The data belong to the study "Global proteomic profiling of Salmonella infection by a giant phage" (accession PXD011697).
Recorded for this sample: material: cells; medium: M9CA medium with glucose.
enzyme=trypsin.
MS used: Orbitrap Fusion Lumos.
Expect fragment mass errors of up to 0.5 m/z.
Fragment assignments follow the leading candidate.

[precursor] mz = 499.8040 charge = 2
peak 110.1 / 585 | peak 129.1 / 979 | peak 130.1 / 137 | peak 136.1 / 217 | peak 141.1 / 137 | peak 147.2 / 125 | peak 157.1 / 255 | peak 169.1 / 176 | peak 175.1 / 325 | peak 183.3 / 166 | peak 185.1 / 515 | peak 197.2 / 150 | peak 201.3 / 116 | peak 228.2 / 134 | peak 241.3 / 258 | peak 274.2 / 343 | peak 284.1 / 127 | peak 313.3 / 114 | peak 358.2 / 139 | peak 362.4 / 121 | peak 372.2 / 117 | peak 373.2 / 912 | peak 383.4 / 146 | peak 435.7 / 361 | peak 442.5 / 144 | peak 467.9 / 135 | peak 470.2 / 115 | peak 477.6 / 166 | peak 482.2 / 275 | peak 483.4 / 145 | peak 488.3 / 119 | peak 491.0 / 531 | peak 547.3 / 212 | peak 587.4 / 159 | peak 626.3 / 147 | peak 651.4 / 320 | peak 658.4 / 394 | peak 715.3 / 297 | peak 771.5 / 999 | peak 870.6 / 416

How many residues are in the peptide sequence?
Length: 9 residues.

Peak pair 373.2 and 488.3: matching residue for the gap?
For a gap of 115.1, the match is aspartate (D), with residue mass 115.0.

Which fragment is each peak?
[(175.1, "y(1)"), (373.2, "y(3)"), (488.3, "y(4)"), (587.4, "y(5)"), (658.4, "y(6)"), (771.5, "y(7)"), (870.6, "y(8)"), (435.7, "y(8) 2+"), (228.2, "b(2)"), (626.3, "b(6)"), (362.4, "b(7) 2+"), (157.1, "y(1)-H2O"), (313.3, "a(3)"), (491.0, "p-H2O 2+")]

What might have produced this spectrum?
KVLAVDPTR
Est. probability: 0.99
Could also be: none found

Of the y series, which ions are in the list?
y1, y3, y4, y5, y6, y7 and y8.

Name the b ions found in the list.
b2, b6 and b7.

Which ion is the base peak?
At m/z 771.5 the ion is y(7), which denotes the last 7 residues (LAVDPTR), charge 1+.